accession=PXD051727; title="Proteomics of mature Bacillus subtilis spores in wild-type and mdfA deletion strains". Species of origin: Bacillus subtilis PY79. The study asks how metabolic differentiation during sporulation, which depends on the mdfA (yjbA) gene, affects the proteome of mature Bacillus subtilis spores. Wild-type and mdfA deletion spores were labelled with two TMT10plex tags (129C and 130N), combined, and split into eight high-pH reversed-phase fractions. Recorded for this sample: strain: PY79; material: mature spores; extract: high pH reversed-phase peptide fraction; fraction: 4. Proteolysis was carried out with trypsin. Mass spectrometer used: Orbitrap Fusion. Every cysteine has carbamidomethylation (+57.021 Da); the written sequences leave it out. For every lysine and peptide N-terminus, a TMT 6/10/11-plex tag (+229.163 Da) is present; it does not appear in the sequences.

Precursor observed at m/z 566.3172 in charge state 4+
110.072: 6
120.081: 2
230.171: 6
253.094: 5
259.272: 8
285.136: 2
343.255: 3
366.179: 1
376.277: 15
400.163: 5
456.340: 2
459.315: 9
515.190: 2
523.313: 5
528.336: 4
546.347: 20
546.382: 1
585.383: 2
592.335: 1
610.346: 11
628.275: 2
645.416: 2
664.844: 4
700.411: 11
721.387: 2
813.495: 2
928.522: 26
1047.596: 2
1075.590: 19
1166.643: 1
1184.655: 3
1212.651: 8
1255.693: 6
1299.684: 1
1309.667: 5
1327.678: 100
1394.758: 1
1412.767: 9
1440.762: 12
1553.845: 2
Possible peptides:
- ILEDLDFHDIIVSM[Oxidation]K (99%)
PTMs: oxidation on M14
Calculated monoisotopic mass: 2261.2383 Da
Error: +0.6 ppm
Explained intensity: 91%
Backbone bonds with an ion: 14 of 14
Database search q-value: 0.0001
Protein match: 4-hydroxy-3-methylbut-2-en-1-yl diphosphate synthase (flavodoxin) (ispG, P54482)
Residues: 167-181
Order not fixed by the main ion series: none
Fragment assignments: 110.07: imm(H), 120.08: imm(F), 230.17: intact tag, 253.09: internal HD, 285.14: internal FH, 343.26: b1, 366.18: internal HDI, 376.28: y1, 400.16: internal DFH, 456.34: b2, 459.32: y2-64, 515.19: internal DFHD, 523.31: y2, 546.35: y3-64, 585.38: b3, 592.34: y3-18, 610.35: y3, 645.42: y4-64, 700.41: b4, 813.50: b5, 928.52: b6, 1047.60: a7, 1075.59: b7, 1184.66: a8, 1212.65: b8, 1299.68: a9, 1309.67: b9-18, 1327.68: b9, 1412.77: a10, 1440.76: b10, 1553.85: b11